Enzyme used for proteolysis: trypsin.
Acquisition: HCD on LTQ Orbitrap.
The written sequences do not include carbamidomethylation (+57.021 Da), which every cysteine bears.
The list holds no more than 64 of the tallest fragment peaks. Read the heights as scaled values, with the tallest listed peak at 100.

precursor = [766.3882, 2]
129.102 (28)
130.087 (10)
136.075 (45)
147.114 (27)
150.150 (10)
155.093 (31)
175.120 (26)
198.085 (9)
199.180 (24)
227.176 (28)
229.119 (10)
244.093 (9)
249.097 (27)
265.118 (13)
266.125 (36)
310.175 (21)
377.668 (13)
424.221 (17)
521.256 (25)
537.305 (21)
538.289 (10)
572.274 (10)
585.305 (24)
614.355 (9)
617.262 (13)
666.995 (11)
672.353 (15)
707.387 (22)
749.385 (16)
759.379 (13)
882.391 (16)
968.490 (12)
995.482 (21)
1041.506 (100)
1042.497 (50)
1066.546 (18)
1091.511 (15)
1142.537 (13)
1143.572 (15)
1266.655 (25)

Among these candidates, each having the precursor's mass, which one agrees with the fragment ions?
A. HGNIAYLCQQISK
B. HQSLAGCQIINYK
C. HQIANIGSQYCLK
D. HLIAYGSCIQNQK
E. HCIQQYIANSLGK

(B)
Matched b and y fragment ions: 1 for A, 10 for B, 4 for C, 3 for D and 1 for E.

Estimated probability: 99%
Peak labels: y1 = 147.11, y2 = 310.18, y3 = 424.22, y4 = 537.31, y9 = 1066.55, y11 = 1266.66, b2 = 266.13, b7^2 = 377.67, b8 = 882.39, b9 = 995.48, y1-18 = 129.10, y1-17 = 130.09, b2-17 = 249.10, imm. Y = 136.08